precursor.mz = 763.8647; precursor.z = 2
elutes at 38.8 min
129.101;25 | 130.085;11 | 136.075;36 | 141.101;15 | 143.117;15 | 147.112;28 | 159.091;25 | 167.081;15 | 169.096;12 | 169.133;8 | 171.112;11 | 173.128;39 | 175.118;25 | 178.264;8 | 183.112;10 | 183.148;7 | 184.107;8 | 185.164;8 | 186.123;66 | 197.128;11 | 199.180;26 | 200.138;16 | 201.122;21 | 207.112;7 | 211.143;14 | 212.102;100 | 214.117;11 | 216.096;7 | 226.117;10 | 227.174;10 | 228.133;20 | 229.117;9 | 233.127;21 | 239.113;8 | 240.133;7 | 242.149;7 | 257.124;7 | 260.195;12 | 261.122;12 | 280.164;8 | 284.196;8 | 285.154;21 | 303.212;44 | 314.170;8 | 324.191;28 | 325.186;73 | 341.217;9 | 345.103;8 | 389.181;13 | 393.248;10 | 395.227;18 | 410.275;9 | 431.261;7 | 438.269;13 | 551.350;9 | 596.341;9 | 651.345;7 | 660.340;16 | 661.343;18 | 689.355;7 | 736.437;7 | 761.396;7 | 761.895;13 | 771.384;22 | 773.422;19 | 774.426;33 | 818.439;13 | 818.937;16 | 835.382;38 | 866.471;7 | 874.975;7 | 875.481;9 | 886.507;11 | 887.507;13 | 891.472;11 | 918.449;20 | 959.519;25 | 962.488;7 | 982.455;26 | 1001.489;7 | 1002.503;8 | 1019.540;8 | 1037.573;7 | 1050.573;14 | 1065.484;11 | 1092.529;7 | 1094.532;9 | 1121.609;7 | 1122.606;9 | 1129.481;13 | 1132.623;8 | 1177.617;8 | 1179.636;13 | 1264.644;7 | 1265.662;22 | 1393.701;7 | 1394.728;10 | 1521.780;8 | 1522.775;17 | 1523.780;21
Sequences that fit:
1. GLNLM[Oxidation]FPM[Oxidation]SDELK [strong, 90%]
Modifications: oxidation on M5 and oxidation on M8; Precursor mass error: -0.5 ppm; Intensity explained: 16%; Cleavages seen: 7 of 12; Precursor neutral mass: 1525.715 Da
Peak identities: {"129.101": "y1-H2O", "130.085": "y1-NH3", "143.117": "a2", "147.112": "y1", "171.112": "b2", "260.195": "y2", "285.154": "b3", "771.384": "b7-H2O", "835.382": "y7", "918.449": "y8-CH4SO", "982.455": "y8", "1065.484": "y9-CH4SO", "1129.481": "y9"}

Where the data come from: enzyme=trypsin. Fragmentation was carried out by HCD, with Orbitrap Fusion Lumos as the instrument.